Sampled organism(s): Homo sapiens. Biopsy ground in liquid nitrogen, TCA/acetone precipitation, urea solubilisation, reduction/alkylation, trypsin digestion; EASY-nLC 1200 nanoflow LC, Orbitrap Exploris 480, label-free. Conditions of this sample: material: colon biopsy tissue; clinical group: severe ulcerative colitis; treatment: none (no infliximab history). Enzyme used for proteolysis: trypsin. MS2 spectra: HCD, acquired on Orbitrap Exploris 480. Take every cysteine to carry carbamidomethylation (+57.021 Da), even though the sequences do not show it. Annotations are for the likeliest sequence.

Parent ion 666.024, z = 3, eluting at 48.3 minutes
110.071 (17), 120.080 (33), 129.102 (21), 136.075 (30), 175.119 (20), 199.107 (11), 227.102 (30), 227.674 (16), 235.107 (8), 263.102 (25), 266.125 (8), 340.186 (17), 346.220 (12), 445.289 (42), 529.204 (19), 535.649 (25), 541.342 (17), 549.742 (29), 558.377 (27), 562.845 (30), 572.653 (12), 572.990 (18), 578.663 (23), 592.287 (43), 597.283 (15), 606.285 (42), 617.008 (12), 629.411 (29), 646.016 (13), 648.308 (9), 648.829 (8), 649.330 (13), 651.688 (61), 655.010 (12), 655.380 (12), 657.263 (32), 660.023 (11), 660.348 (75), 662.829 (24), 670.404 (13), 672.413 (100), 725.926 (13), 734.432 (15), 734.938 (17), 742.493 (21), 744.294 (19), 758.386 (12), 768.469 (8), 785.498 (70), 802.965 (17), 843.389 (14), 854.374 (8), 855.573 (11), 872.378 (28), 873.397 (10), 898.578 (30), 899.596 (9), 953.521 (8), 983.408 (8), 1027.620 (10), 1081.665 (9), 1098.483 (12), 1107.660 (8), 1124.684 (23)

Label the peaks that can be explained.
110.071 is imm. H; 120.080 is imm. F; 175.119 is y(1)+; 199.107 is int PE-CO; 227.102 is int PE; 235.107 is a(2)+; 263.102 is b(2)+; 266.125 is int HQ; 340.186 is int PEI; 346.220 is y(2)+; 445.289 is y(3)+; 529.204 is b(4)+; 541.342 is y(4)-NH3+; 549.742 is b(9)++; 558.377 is y(4)+; 562.845 is y(9)++; 578.663 is y(14)+++; 597.283 is b(10)-H2O++; 606.285 is b(10)++; 655.380 is y(5)-NH3+; 657.263 is b(5)+; 660.023 is precursor-H2O+++; 660.348 is precursor-NH3+++; 662.829 is b(11)++; 670.404 is y(11)++; 672.413 is y(5)+; 725.926 is y(12)-NH3++; 734.432 is y(12)++; 734.938 is y(12)++ iso1; 744.294 is b(6)+; 768.469 is y(6)-NH3+; 785.498 is y(6)+; 802.965 is y(13)++; 854.374 is b(7)-H2O+; 872.378 is b(7)+; 898.578 is y(7)+; 1027.620 is y(8)+; 1098.483 is b(9)+; 1107.660 is y(9)-NH3+; 1124.684 is y(9)+

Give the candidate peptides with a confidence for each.
FDEHQSKPEILNLVK(carb)R (90%)